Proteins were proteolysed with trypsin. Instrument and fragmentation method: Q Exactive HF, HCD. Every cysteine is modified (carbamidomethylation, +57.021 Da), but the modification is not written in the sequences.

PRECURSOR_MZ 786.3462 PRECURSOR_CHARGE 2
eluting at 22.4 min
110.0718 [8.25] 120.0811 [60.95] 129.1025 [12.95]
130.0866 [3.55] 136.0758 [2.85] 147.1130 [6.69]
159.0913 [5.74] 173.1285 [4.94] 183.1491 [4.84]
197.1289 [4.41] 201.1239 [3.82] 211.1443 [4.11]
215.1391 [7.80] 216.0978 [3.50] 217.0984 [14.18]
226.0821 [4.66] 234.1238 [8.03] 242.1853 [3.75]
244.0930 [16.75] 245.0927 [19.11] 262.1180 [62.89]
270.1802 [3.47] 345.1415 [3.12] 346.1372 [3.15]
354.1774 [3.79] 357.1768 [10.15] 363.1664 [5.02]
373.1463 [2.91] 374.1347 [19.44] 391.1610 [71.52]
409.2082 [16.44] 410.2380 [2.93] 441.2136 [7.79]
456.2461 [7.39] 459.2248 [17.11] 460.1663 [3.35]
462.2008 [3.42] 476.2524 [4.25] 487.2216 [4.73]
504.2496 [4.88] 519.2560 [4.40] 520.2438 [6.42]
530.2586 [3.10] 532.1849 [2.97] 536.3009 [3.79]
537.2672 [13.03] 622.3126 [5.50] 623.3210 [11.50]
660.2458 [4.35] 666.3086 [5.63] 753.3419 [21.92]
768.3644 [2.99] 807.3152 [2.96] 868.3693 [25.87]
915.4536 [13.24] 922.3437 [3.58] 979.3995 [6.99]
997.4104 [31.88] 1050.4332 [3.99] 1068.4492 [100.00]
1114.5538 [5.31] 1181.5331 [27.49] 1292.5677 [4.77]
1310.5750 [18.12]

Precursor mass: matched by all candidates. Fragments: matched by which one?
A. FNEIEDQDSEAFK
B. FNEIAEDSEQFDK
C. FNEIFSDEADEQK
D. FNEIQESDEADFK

Best fit: B

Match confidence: 99%
Peak labels: 120.0811 (imm F) | 129.1025 (y1-H2O) | 130.0866 (y1-NH3) | 147.1130 (y1) | 216.0978 (internal NE-CO) | 226.0821 (internal NE-H2O) | 234.1238 (a2) | 244.0930 (internal NE) | 245.0927 (b2-NH3) | 262.1180 (b2) | 345.1415 (internal SEQ) | 357.1768 (internal NEI) | 363.1664 (a3) | 374.1347 (b3-NH3) | 391.1610 (b3) | 409.2082 (y3) | 460.1663 (internal DSEQ) | 476.2524 (a4) | 487.2216 (b4-NH3) | 504.2496 (b4) | 519.2560 (y4-H2O) | 520.2438 (y4-NH3) | 537.2672 (y4) | 666.3086 (y5) | 753.3419 (y6) | 868.3693 (y7) | 979.3995 (y8-H2O) | 997.4104 (y8) | 1050.4332 (y9-H2O) | 1068.4492 (y9) | 1181.5331 (y10)